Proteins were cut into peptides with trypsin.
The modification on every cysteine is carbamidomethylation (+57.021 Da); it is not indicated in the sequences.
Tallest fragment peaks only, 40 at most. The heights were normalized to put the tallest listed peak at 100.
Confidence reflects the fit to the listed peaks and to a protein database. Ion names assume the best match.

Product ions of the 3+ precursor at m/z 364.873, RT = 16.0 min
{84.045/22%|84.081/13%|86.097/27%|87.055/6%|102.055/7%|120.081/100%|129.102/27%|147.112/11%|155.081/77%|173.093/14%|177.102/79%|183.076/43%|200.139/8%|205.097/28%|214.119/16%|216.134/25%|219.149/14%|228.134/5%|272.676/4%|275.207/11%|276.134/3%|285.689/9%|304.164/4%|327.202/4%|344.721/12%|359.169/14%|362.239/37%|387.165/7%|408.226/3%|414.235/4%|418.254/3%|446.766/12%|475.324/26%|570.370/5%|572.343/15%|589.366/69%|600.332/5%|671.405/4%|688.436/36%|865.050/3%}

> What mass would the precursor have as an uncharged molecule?
Evaluating 3 × (m/z − 1.00728) gives 1091.597 Da.

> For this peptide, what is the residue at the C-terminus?
Residue: lysine (K).

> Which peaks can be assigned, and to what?
imm(E-H2O) 84.045, imm(K-NH3) 84.081, imm(L/I) 86.097, imm(N) 87.055, a1 102.055, imm(F) 120.081, y1-H2O 129.102, y1 147.112, a2 173.093, internal GF-CO 177.102, b2-H2O 183.076, internal NI-CO 200.139, internal GF 205.097, internal VN 214.119, internal SK 216.134, internal NI 228.134, y2 275.207, internal AGF 276.134, internal GFV 304.164, internal VNI 327.202, y6++ 344.721, y3 362.239, b4-H2O 387.165, internal VNIS 414.235, y7++ 418.254, y8++ 446.766, y4 475.324, y5-NH3 572.343, y5 589.366, y6-NH3 671.405, y6 688.436

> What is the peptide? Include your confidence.
EAGFVNISKK (prob. 99%)

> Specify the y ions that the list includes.
y1, y2, y3, y4, y5, y6, y7 and y8.